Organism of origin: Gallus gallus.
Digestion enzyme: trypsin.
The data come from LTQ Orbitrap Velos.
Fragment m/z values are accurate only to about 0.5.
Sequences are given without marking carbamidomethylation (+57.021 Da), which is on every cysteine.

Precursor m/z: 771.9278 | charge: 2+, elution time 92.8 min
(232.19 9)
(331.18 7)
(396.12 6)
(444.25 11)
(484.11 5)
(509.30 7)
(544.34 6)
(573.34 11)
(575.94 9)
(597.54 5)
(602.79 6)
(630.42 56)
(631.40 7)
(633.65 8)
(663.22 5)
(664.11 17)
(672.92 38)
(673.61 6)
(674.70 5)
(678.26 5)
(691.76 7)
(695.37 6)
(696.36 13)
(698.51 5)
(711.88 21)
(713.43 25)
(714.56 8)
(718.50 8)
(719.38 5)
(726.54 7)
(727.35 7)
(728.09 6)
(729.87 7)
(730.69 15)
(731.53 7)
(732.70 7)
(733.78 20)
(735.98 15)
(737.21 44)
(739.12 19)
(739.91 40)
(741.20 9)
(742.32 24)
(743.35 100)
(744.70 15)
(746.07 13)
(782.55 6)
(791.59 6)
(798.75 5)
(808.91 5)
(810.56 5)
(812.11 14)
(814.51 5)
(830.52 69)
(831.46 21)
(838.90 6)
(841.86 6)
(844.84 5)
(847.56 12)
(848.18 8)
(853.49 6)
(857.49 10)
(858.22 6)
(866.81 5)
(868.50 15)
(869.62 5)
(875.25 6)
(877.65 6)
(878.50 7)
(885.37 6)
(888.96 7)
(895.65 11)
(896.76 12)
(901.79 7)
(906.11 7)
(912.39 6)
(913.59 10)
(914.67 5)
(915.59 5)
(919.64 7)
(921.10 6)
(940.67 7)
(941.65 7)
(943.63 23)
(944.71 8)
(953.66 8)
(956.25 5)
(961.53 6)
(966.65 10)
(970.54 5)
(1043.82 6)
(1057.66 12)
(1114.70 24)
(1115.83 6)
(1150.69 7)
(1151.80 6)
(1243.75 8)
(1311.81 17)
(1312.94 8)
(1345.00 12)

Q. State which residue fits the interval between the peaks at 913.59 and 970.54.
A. The separation is 56.95, consistent with glycine (G) at residue mass 57.02.

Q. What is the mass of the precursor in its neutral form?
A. Using (m/z − 1.00728) × 2, the mass is 1541.841 Da.

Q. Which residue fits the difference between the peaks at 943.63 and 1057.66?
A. Taking the difference yields 114.03, in agreement with asparagine (N), residue mass 114.04.

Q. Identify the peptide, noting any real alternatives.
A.
* VVTEGNLSLGELVGR, probability 0.99

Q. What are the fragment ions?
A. y2 (232.19) | y3 (331.18) | y4 (444.25) | y5 (573.34) | y6 (630.42) | y7 (743.35) | y8 (830.52) | y9 (943.63) | y10 (1057.66) | y11 (1114.70) | y12 (1243.75) | y13(2+) (672.92) | b7 (713.43) | b9 (913.59) | b10 (970.54) | b13 (1311.81) | y7-17 (726.54) | y13-18(2+) (664.11) | b7-18 (695.37) | b7-17 (696.36) | b8-18 (782.55) | y6+i (631.40) | b7+i (714.56) | y8+i (831.46) | b9+i (914.67) | y9+i (944.71) | y11+i (1115.83) | b13+i (1312.94)

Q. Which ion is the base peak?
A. You are looking at y7 at m/z 743.35, which corresponds to the last 7 residues (LGELVGR), charge 1+.

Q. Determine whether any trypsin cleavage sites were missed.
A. No, none.

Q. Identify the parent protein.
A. Complement C8 gamma chain (C8G, A0A8V1A8R6), residues 34 to 48.

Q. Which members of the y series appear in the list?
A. y2, y3, y4, y5, y6, y7, y8, y9, y10, y11, y12 and y13.